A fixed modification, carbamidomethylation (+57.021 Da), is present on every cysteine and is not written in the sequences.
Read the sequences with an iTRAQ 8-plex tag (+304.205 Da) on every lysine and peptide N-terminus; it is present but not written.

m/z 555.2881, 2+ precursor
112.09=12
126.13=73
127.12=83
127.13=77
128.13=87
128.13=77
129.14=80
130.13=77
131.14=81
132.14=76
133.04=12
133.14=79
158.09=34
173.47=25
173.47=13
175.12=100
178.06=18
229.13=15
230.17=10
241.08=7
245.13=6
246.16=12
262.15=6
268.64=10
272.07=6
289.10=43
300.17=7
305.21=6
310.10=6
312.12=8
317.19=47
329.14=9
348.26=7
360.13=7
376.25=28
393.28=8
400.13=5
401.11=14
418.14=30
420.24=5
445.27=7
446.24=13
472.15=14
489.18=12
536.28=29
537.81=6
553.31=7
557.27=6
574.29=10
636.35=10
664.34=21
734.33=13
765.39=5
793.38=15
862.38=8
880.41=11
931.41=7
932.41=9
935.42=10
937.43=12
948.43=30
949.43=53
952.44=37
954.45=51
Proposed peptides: {"ACQEAAR": 0.99}
PTMs: only the fixed ones
Chemical formula: C37[13C]7H76N15[15N]O15S
Calculated monoisotopic mass: 1108.5602 Da
Precursor neutral mass: 1108.562 Da
Peaks accounted for: {"Imm-R-17": 112.09, "Imm-C(cam)": 133.04, "y1-17": 158.09, "y1": 175.12, "y2-17": 229.13, "y2": 246.16, "y3-17": 300.17, "tag ion": 305.21, "y3": 317.19, "int(QEA)": 329.14, "a1": 348.26, "b1": 376.25, "int(CQE-18)": 400.13, "int(CQE)": 418.14, "y4": 446.24, "int(CQEA)": 489.18, "b2": 536.28, "y5-17": 557.27, "y5": 574.29, "a3": 636.35, "b3": 664.34, "y6": 734.33, "a4": 765.39, "b4": 793.38}

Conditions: Species: Saccharomyces cerevisiae. Protein digestion was performed with trypsin. Peptide fragmentation: HCD.